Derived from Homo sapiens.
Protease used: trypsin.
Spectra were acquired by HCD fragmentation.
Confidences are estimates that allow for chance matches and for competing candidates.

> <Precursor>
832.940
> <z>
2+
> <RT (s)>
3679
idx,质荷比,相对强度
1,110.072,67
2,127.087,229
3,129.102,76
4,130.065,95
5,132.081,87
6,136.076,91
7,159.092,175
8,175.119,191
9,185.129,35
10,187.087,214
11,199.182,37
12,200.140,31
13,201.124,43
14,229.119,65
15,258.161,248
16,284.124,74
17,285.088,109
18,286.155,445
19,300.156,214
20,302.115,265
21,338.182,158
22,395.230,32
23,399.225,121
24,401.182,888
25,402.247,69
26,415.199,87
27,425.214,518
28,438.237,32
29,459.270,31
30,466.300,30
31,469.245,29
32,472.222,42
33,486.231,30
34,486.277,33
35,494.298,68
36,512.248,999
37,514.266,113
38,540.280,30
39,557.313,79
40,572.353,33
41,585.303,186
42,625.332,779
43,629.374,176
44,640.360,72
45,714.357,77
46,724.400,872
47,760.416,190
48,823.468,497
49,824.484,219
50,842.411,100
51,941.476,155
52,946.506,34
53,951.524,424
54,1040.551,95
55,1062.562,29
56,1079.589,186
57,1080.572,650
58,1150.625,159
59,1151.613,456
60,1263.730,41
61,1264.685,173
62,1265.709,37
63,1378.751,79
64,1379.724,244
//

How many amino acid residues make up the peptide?
Number of residues: 14.

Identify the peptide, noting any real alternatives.
VWDLAQ(deam)QVVLSSYR - high, 99%

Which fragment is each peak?
136.076: imm Y | 159.092: imm W | 175.119: y1 | 185.129: internal LA | 201.124: internal LS | 229.119: internal DL | 258.161: a2 | 286.155: b2 | 300.156: internal DLA | 302.115: internal WD | 338.182: y2 | 401.182: b3 | 415.199: internal WDL | 425.214: y3 | 512.248: y4 | 514.266: b4 | 557.313: a5 | 585.303: b5 | 625.332: y5 | 724.400: y6 | 823.468: y7 | 842.411: b7 | 941.476: b8 | 951.524: y8 | 1040.551: b9 | 1062.562: y9-H2O | 1080.572: y9 | 1151.613: y10 | 1264.685: y11 | 1379.724: y12

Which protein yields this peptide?
Methylosome protein WDR77 (WDR77, Q9BQA1), residues 151 to 164.

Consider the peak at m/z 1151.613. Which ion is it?
m/z 1151.613 = y10; the last 10 residues (AQQVVLSSYR), charge 1+.

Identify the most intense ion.
It is y4 at m/z 512.248: the last 4 residues (SSYR), charge 1+.

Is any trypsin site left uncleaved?
Missed sites: 0.